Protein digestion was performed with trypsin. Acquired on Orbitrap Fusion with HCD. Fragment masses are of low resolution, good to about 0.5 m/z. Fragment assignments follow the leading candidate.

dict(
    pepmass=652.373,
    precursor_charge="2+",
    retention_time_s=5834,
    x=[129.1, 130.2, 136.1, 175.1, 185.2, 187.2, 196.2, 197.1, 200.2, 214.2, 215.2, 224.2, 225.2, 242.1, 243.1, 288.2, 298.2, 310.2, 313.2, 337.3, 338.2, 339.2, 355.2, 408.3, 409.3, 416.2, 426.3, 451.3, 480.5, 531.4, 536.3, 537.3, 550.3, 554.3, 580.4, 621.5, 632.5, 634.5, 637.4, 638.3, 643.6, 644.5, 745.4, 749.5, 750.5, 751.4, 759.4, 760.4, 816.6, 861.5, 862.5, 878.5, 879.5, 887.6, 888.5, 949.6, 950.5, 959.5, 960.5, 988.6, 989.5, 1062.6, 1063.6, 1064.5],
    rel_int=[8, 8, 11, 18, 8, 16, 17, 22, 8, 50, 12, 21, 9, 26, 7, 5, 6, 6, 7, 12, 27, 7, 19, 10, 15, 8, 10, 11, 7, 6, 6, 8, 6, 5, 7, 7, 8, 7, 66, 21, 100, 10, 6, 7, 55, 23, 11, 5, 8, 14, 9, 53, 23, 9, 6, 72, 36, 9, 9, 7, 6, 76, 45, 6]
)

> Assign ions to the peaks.
175.1 [y1 +R]; 288.2 [y2 +L]; 451.3 [y3 +Y]; 580.4 [y4 +E]; 637.4 [y5 +G]; 750.5 [y6 +L]; 878.5 [y7 +Q]; 949.6 [y8 +A]; 1062.6 [y9 +L]; 242.1 [b2 +QL]; 355.2 [b3 +L]; 426.3 [b4 +A]; 554.3 [b5 +Q]; 310.2 [y5-H2O²⁺]; 861.5 [y7-NH3]; 224.2 [b2-H2O]; 337.3 [b3-H2O]; 338.2 [b3-NH3]; 408.3 [b4-H2O]; 409.3 [b4-NH3]; 536.3 [b5-H2O]; 537.3 [b5-NH3]; 214.2 [a2]; 988.6 [a9]; 643.6 [precursor-H2O²⁺]; 136.1 [immonium Y]; 638.3 [y5 isotope]; 751.4 [y6 isotope]; 862.5 [y7-NH3 isotope]; 879.5 [y7 isotope]; 950.5 [y8 isotope]; 1063.6 [y9 isotope]

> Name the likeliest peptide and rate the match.
QLLAQLGEYLR 99%